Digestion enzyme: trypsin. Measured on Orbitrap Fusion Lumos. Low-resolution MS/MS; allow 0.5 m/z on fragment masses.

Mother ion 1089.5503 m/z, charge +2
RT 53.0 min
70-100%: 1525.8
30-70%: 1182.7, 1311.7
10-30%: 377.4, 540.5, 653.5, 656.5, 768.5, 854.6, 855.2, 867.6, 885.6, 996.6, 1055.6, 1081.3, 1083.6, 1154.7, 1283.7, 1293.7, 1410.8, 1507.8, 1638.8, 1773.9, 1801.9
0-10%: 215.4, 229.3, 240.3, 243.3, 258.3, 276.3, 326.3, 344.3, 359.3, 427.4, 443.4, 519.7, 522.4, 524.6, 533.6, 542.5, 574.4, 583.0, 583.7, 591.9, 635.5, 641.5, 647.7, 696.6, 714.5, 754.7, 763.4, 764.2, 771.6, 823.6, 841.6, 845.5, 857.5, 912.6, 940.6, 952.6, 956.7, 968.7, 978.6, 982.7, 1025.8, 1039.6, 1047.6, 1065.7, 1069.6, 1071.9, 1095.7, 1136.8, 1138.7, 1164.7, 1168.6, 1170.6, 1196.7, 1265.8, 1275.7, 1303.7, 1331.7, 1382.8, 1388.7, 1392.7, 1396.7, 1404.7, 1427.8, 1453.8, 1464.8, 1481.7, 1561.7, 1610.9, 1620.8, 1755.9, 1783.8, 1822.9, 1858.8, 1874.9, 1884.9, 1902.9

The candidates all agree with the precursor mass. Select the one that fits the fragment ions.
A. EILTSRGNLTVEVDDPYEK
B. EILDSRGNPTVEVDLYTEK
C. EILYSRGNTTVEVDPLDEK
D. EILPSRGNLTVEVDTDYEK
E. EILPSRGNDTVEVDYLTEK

B, peptide EILDSRGNPTVEVDLYTEK. Counting the matched b and y ions gives 6 for A, 33 for B, 7 for C, 12 for D and 26 for E.

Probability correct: 0.99
Peak labels:
- b14, 1525.8
- b12, 1311.7
- b11, 1182.7
- b15, 1638.8
- b8, 885.6
- b16, 1801.9
- y3, 377.4
- y5, 653.5
- y4 or b5-18, 540.5
- y11 or b12-18, 1293.7
- b13, 1410.8
- a10, 1055.6
- a12, 1283.7
- y7, 867.6
- b10, 1083.6
- b14-18, 1507.8
- y15(2+), 854.6
- a11, 1154.7
- y6, 768.5
- y8, 996.6
- b12(2+), 656.5
- y2-18, 258.3
- a13, 1382.8
- b10-18, 1065.7
- y2, 276.3
- b17, 1902.9
- b11-18, 1164.7
- b17-18, 1884.9
- a2, 215.4
- y13, 1464.8
- b6, 714.5
- y17(2+), 968.7
- a8, 857.5
- b16-18, 1783.8
- b2, 243.3
- y4-18, 522.4
- y9, 1095.7
- b9, 982.7
- b13-18, 1392.7
- y11-18, 1275.7
- y5-18, 635.5
- y16, 1822.9
- a4, 443.4
- y10, 1196.7
- b6-18, 696.6
- b7, 771.6
- y8-18, 978.6
- y3-18, 359.3